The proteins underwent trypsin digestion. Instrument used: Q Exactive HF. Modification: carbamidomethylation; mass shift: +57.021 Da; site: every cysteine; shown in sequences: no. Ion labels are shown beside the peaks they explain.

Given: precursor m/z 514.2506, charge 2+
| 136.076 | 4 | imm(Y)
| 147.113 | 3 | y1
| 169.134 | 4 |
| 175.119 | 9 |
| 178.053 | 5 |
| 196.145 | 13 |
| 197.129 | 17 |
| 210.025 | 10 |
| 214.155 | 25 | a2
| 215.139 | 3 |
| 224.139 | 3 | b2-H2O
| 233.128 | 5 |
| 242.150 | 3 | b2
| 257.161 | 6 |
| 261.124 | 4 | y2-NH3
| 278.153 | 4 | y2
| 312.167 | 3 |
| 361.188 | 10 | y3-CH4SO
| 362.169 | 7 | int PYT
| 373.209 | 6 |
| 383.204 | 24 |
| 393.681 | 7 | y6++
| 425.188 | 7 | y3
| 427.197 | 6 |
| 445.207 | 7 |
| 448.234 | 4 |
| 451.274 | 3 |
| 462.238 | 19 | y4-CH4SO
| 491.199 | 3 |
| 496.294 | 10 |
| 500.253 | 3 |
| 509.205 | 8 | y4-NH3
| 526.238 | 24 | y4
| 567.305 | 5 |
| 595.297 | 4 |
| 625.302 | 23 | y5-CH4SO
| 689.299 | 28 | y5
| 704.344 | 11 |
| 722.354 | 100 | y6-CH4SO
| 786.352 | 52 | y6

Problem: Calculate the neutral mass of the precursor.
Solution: Neutral mass: 1026.487 Da; formula: (m/z − 1.00728) × 2.

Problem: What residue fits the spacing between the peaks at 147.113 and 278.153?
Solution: Peak-to-peak difference 131.040; matches methionine (M), residue mass 131.040.

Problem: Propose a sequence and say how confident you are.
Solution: QIPYTM[Oxidation]MK
How sure: probable, 90%
Competing matches: QIPYTMM[Oxidation]K [outside chance, 5%]
Too few site-determining ions to place the modification firmly.

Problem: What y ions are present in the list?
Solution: y1, y2, y3, y4, y5 and y6.

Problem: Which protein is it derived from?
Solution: CR057 protein (CHLRE_03g172300v5, Q84X74), residues 224 to 231.